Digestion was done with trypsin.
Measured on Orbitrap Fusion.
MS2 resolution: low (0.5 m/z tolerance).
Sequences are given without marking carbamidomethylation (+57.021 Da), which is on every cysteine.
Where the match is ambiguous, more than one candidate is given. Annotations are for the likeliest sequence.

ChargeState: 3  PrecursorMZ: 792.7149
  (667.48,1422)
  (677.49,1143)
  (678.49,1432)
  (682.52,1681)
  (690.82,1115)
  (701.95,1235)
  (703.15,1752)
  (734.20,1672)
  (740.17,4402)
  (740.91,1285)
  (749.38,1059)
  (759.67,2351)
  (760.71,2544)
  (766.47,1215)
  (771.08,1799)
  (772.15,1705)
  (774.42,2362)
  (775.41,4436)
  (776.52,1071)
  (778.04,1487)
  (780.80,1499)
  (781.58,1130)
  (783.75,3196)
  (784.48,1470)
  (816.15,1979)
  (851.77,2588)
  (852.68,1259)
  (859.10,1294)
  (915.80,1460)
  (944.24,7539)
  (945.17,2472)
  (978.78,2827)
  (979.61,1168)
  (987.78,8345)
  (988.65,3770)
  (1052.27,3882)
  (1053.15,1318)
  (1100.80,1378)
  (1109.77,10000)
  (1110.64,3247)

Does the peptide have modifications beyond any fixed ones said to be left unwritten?
Nope.

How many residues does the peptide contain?
It contains 23 residues.

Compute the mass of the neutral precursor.
Taking the proton mass 1.00728 off the m/z and then multiplying by 3 gives 2375.123 Da.

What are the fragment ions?
667.48 = y12++; 703.15 = y13++ +A; 759.67 = y14++ +L; 816.15 = y15++ +L; 851.77 = y16++ +A; 915.80 = y17++ +Q; 944.24 = y18++ +G; 987.78 = y19++ +S; 1052.27 = y20++ +E; 1109.77 = y21++ +D; 740.17 = y21+++

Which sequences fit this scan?
SADESGQALLAAGHYASDEVKEK (very high, 99%)